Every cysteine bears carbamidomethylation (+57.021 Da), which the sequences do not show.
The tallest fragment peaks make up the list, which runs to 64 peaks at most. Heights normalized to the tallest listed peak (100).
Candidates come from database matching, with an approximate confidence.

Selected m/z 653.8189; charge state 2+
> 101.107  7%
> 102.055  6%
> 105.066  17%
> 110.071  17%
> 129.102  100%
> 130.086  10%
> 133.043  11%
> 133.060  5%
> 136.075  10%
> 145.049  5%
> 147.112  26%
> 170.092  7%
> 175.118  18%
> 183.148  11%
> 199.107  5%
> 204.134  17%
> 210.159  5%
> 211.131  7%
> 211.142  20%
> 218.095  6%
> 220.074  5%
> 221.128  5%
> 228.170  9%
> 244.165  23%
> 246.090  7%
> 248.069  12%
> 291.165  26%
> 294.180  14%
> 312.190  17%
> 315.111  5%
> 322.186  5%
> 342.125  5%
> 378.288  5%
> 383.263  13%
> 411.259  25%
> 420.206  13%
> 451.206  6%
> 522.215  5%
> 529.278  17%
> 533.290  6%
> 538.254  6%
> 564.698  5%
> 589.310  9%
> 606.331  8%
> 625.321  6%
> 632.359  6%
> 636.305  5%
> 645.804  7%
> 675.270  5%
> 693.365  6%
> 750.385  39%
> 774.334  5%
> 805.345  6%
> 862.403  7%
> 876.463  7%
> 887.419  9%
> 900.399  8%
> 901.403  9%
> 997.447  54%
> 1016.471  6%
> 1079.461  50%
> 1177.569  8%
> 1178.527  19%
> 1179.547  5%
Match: KVGCDDVLESGK (prob. 0.99)
Theoretical neutral mass: 1305.6235 Da; Precursor mass error: -0.2 ppm; Intensity explained: 44%; Bond coverage: 9 of 11; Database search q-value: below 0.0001; Order taken from the database: G3-C4
Annotation:
101.107	a1
102.055	Imm-E
129.102	y1-H2O
130.086	y1-NH3
133.043	Imm-C(cam)
147.112	y1
204.134	y2
210.159	b2-H2O
211.142	b2-NH3
228.170	b2
291.165	y3
420.206	y4
533.290	y5
632.359	y6
675.270	b6
774.334	b7
862.403	y8
887.419	b8
1016.471	b9
1079.461	y10
1178.527	y11

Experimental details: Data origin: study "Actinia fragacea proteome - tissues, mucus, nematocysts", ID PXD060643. The sample was sourced from Actinia fragacea. The sample: material: nematocysts; extract: SDT buffer protein extract, trypsin digest. Proteins were digested with trypsin. The experiment used Q Exactive HF as its mass spectrometer.